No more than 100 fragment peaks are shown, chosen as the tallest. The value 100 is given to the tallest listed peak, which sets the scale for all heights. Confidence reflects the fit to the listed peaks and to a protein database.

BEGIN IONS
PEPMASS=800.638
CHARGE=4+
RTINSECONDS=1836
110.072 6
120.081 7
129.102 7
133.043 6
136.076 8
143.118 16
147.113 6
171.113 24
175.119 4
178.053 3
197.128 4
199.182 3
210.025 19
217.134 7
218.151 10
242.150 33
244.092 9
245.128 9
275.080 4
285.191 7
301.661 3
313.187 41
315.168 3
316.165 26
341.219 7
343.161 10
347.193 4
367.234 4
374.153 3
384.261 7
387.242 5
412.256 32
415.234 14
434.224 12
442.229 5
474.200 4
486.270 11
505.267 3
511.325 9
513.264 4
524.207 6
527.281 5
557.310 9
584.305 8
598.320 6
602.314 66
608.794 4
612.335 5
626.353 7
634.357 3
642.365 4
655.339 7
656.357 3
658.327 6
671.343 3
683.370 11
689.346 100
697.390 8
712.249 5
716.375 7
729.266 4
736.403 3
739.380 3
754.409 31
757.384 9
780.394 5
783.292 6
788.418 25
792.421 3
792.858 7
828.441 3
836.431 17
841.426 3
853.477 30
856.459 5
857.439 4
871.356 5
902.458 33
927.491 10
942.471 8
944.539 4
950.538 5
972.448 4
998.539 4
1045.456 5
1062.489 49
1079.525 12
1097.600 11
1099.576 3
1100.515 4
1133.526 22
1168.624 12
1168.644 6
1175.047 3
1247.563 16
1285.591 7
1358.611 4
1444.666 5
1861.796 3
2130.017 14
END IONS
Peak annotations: 147.11 = y1+ | 218.15 = y2+ | 347.19 = y3+ | 434.22 = y4+ | 505.27 = y5+ | 602.31 = y6+ | 301.66 = y6++ | 689.35 = y7+ | 788.42 = y8+ | 902.46 = y9+ | 1062.49 = y10+ | 1133.53 = y11+ | 1247.56 = y12+ | 1861.80 = y18+ | 171.11 = b2+ | 242.15 = b3+ | 313.19 = b4+ | 412.26 = b5+ | 511.33 = b6+ | 626.35 = b7+ | 697.39 = b8+ | 754.41 = b9+ | 853.48 = b10+ | 950.54 = b11+ | 1097.60 = b12+ | 1168.64 = b13+ | 129.10 = y1-H2O+ | 584.31 = y6-H2O+ | 671.34 = y7-H2O+ | 1045.46 = y10-NH3+ | 1358.61 = y13-NH3+ | 736.40 = b9-H2O+ | 143.12 = a2+ | 285.19 = a4+ | 384.26 = a5+ | 197.13 = internal VP | 217.13 = internal PF-CO | 244.09 = internal NE | 245.13 = internal PF | 275.08 = internal C(cam)N | 316.17 = internal PFA | 341.22 = internal VAAV | 343.16 = internal VDAG | 415.23 = internal VPFA | 486.27 = internal PFAVA | 557.31 = internal PFAVAA | 120.08 = imm. F | 133.04 = imm. C(cam)
Sequence: AVAAVVDAGVPFAVAAGNEDQNAC(cam)NVSPASEAK (99%)
Modifications: carbamidomethylation on C24
Elemental formula: C135H215N39O49S
Theoretical neutral mass: 3198.5252 Da
Intensity explained: 71%
Cleavages seen: 25 of 32
From protein: Peptidase S8 and S53 subtilisin kexin sedolisin, putative (ACA1_223330, L8GSQ9)
Order taken from the database: A1-V2, V14-A15, A16-Q21

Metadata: Organism: Acanthamoeba castellanii str. Neff. Experimental condition: strain: Neff; material: purified mature cyst walls. The protease used was trypsin.